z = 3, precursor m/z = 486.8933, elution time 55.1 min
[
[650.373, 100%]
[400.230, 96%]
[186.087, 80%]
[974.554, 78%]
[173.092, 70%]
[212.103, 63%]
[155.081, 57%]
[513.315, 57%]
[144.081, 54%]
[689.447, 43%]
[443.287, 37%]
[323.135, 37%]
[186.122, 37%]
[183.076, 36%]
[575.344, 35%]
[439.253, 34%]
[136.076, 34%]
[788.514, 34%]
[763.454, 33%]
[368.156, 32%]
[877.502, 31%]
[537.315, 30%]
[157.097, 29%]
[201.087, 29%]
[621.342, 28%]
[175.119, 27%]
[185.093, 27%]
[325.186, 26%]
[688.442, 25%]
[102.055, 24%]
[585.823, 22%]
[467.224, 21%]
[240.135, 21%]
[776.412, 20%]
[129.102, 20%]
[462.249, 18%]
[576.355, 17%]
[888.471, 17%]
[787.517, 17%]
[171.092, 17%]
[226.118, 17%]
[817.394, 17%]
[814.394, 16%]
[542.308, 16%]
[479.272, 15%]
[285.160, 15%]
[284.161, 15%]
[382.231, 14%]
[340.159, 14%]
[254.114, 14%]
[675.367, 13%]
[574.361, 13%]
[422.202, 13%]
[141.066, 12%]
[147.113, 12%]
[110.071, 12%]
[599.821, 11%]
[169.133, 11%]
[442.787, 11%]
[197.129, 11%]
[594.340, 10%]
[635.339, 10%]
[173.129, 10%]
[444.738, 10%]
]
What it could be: {"LSDYYGSHVFDR": "toss-up, 60%", "other": "toss-up, 40%"}
Interpreted peaks: imm. H (110.071) | imm. Y (136.076) | a(2) (173.129) | y(1) (175.119) | y(7) (817.394)
Apparently also in the isolation window: EAANVPNIHLPQR/3 at m/z 486.93, with b(2) (201.087) | y(3) (400.230) | y(4) (513.315) | y(5) (650.373) | y(6) (763.454) | y(7) (877.502) | y(8) (974.554)

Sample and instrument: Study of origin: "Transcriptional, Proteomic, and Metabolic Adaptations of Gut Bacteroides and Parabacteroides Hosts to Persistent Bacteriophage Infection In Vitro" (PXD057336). Digested with trypsin. The instrument in this experiment was Orbitrap Exploris 480; ions were fragmented by HCD.